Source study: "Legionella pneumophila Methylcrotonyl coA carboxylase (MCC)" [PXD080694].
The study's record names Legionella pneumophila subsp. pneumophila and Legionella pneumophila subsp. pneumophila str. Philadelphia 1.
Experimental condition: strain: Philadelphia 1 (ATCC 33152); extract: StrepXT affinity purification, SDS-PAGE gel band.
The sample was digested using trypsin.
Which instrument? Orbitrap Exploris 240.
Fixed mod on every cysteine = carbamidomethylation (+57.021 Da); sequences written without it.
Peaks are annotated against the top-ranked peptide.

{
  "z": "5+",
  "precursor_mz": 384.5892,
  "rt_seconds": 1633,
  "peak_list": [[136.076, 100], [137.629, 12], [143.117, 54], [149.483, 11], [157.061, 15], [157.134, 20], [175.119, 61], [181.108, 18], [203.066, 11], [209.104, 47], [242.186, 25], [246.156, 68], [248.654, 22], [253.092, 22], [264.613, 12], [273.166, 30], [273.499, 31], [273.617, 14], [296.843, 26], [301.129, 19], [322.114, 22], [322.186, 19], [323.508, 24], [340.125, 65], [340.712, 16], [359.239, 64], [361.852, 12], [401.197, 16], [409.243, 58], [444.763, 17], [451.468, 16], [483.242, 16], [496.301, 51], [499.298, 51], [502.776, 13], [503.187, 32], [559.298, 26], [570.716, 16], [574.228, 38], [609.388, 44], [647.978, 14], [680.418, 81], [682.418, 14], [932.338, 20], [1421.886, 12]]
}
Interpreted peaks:
mz,ion
175.119,y1+ +R
246.156,y2+ +A
359.239,y3+ +L
496.301,y4+ +H
248.654,y4++
609.388,y5+ +L
680.418,y6+ +A
340.712,y6++
409.243,y7++ +H
273.166,y7+++
444.763,y8++ +A
296.843,y8+++
559.298,y10++ +ND
181.108,int AH-CO
203.066,int SD
209.104,int AH
253.092,int DH
301.129,int HY
322.114,int SDH-H2O
322.186,int HAL
340.125,int SDH
503.187,int SDHY
136.076,immonium Y
273.499,y7+++ iso1
Putative peptide: VSDHYAENDAHALHLAR - firm
Modifications: none | Formula: C82H123N27O27 | Precursor error: +0.8 ppm | Intensity explained: 69% | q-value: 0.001 | From protein: Propionyl CoA carboxylase beta subunit (lpg1827, Q5ZUH1) | Position in protein: 244-260 | Observed mass: 1917.910 Da | Termini: one end was not made by the enzyme | Order taken from the database: V1-E7, N8-D9